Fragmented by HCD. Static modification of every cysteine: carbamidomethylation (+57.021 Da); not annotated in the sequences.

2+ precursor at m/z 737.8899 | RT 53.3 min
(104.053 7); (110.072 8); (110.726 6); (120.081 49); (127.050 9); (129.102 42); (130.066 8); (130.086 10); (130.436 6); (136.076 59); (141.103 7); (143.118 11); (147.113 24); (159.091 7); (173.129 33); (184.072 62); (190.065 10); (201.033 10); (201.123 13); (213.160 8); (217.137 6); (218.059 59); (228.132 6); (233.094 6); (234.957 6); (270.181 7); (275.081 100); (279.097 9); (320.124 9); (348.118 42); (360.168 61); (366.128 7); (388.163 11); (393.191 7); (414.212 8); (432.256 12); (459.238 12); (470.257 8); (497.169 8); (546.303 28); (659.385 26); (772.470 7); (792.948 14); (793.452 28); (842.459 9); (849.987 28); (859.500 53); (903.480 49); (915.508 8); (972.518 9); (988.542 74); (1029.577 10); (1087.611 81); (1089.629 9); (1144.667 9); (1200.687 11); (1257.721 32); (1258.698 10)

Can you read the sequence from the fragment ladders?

The precursor m/z of 737.8899 at charge 2+ translates to a neutral mass of 1473.765 Da.

The y series goes from the C-terminus, and its starting value is water plus a proton (19.018):
y1 147.113: +128.095 = K
y3 432.256: +285.143 = a gap (could be E + R, or V + W, in either order)
y4 546.303: +114.047 = N
y5 659.385: +113.082 = L/I
y6 772.470: +113.085 = L/I
y7 859.500: +87.030 = S
y8 988.542: +129.042 = E
y9 1087.611: +99.069 = V
y10 1200.687: +113.076 = L/I
y11 1257.721: +57.034 = G
What is left from the last y ion to MH+: 217.05 = a gap (could be C(+57.02) + G, in either order)

The b-ion series, read from the N-terminus, with a start of 1.007 (one proton):
b2 218.059: +217.052 = a gap (could be C(+57.02) + G, in either order)
b3 275.081: +57.022 = G
b4 388.163: +113.082 = L/I

From these steps alone: [217.052]GLVESLLN[285.143]K. Each L may be isoleucine.

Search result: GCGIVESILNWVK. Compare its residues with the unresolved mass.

- GC(+57.02): calculated 217.052, observed 217.052
- WV: calculated 285.148, observed 285.143
Whole peptide: calculated 1473.765 Da, measured 1473.765.

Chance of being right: 99%
Fragment ions:
y1-18 129.10
y1-17 130.09
y1 147.11
imm W 159.09
int(SI-28) 173.13
a2 190.07
int(SI) 201.12
int(IV) 213.16
b2 218.06
int(LN) 228.13
int(GIV) 270.18
b3 275.08
a4 360.17
b4 388.16
int(LNW) 414.21
y3 432.26
y4 546.30
y5 659.39
y6 772.47
y7 859.50
y8 988.54
y9 1087.61
y10 1200.69
y11 1257.72